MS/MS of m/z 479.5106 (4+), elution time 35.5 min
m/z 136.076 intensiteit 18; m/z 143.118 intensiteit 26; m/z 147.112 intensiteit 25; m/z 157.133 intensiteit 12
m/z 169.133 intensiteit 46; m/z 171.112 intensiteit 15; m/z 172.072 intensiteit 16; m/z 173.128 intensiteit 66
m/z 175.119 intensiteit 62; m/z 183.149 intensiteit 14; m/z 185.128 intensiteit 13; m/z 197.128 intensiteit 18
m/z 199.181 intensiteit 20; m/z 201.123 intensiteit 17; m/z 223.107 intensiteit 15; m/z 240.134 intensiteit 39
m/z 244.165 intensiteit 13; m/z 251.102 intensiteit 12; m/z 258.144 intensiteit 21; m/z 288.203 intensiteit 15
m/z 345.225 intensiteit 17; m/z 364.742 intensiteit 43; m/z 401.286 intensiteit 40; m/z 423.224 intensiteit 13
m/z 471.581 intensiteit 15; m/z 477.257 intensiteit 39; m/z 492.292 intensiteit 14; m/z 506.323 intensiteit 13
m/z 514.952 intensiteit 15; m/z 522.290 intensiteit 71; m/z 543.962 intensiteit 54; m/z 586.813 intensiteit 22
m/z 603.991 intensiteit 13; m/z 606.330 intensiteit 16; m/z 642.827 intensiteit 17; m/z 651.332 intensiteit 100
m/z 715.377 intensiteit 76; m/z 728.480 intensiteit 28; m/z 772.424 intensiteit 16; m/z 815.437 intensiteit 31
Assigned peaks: y1+ +R = 175.119; y2+ +L = 288.203; y3+ +L = 401.286; y8++ = 522.290; y9++ +E = 586.813; y10++ +E = 651.332; y11++ +K = 715.377; y11+++ = 477.257; y12+++ +L = 514.952; y13++ +S = 815.437; y13+++ = 543.962; b2+ +NG = 172.072; int(GL-CO) = 143.118; int(GL) = 171.112; int(LS-CO) = 173.128; int(LS) = 201.123; int(KE-H2O) = 240.134; int(KE) = 258.144; imm(Y) = 136.076
ID: NGLSLKEEHRAYDLLR picked at isotope +1
ID confidence: 0.90
Other possibilities: none
Formula: C83H136N26O26
Monoisotopic mass: 1913.0119 Da
Protein match: DNA-binding protein Ikaros (IKZF1, Q13422)
Organism: Homo sapiens
Precursor neutral mass: 1914.013 Da (M+1 peak)

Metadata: The sample was obtained from Homo sapiens. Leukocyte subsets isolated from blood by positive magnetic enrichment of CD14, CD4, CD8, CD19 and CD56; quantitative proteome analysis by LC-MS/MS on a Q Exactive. Sample conditions: clinical group: rheumatoid arthritis; material: CD14+ monocytes; method: LC-MS/MS Q Exactive. For digestion, trypsin was used. Frag. method: HCD.